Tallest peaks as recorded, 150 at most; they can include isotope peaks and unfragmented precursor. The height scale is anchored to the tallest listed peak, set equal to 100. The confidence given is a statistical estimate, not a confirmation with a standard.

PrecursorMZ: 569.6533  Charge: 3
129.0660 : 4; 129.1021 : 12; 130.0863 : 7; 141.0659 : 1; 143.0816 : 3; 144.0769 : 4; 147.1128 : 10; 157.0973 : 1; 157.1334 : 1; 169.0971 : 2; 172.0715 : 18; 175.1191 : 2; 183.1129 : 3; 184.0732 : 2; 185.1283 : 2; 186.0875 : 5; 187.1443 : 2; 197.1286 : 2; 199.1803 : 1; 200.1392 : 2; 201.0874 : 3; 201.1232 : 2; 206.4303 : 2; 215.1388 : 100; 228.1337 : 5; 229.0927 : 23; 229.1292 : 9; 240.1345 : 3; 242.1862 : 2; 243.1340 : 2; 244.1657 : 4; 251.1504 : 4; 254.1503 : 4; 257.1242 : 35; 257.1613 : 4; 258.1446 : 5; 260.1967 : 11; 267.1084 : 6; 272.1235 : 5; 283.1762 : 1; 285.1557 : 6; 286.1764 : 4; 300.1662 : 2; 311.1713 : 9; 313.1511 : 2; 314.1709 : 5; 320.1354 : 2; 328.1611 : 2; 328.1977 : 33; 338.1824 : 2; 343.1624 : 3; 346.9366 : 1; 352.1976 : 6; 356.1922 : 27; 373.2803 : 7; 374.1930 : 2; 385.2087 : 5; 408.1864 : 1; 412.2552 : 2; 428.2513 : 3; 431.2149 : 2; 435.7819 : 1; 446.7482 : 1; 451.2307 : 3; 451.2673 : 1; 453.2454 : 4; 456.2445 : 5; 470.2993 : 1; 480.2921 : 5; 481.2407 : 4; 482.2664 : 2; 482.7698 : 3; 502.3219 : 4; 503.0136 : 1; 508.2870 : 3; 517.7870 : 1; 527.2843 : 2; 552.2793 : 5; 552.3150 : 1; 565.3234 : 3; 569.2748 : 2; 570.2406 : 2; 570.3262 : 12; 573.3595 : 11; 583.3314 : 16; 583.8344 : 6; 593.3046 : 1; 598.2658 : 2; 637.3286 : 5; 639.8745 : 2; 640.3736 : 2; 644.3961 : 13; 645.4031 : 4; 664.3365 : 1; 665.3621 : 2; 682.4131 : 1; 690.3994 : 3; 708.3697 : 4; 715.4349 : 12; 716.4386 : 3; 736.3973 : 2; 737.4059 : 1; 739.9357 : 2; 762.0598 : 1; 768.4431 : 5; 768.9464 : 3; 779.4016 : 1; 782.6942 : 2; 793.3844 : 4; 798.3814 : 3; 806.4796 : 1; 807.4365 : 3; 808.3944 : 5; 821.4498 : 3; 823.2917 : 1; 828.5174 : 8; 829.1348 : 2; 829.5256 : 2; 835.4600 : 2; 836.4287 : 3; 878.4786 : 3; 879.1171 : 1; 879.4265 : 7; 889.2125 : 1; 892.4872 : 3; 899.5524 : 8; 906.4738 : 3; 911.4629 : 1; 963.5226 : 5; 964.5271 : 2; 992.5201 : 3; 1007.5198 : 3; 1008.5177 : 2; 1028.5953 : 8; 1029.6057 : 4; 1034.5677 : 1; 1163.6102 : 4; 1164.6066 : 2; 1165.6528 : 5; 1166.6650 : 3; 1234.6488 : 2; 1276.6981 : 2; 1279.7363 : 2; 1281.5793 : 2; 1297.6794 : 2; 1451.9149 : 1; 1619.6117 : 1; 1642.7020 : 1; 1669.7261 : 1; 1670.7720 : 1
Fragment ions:
| m/z | ion |
|---|---|
| 129.1021 | y1-H2O |
| 130.0863 | y1-NH3 |
| 144.0769 | a2 |
| 147.1128 | y1 |
| 172.0715 | b2 |
| 187.1443 | y3++ |
| 228.1337 | int(AGV) |
| 229.0927 | b3 |
| 240.1345 | int(GVT-H2O) |
| 242.1862 | y2-H2O |
| 258.1446 | int(GVT) |
| 260.1967 | y2 |
| 272.1235 | int(AAE) |
| 300.1662 | a4 |
| 314.1709 | int(EAL) |
| 328.1611 | b4 |
| 343.1624 | int(AAAE) |
| 352.1976 | int(TLH) |
| 373.2803 | y3 |
| 385.2087 | int(EALA) |
| 431.2149 | b9-H2O++ |
| 451.2307 | int(LHEA) |
| 451.2673 | int(VTLH) |
| 481.2407 | int(TLHE) |
| 502.3219 | y4 |
| 573.3595 | y5 |
| 583.3314 | y11++ |
| 583.8344 | y11++ M+1 |
| 639.8745 | y12++ |
| 640.3736 | y12++ M+1 |
| 644.3961 | y6 |
| 645.4031 | y6 M+1 |
| 690.3994 | y13++ |
| 715.4349 | y7 |
| 716.4386 | y7 M+1 |
| 739.9357 | y14++ |
| 768.4431 | y15++ |
| 768.9464 | y15++ M+1 |
| 808.3944 | b8 |
| 828.5174 | y8 |
| 829.5256 | y8 M+1 |
| 879.4265 | b9 |
| 899.5524 | y9 |
| 992.5201 | b10 |
| 1028.5953 | y10 |
| 1029.6057 | y10 M+1 |
| 1165.6528 | y11 |
| 1166.6650 | y11 M+1 |
Candidate peptides:
* (carb)-GAGVTLHEALAAAELLK [0.99]
Modified residues: carbamylation on the N-terminus
Precursor mass error: +1.0 ppm
Share of listed intensity explained: 39%
Bond coverage: 15 of 16
Precursor neutral mass: 1705.938 Da
Order taken from the database: G1-A2

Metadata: Sample: Homo sapiens. Sample conditions: clinical group: histologically normal; time: adult; material: CD4+ T cells; extract: basic reversed-phase peptide fractionation; method: basic reversed-phase fractionation, LTQ Orbitrap Elite; fraction: 13. The method of fragmentation was HCD.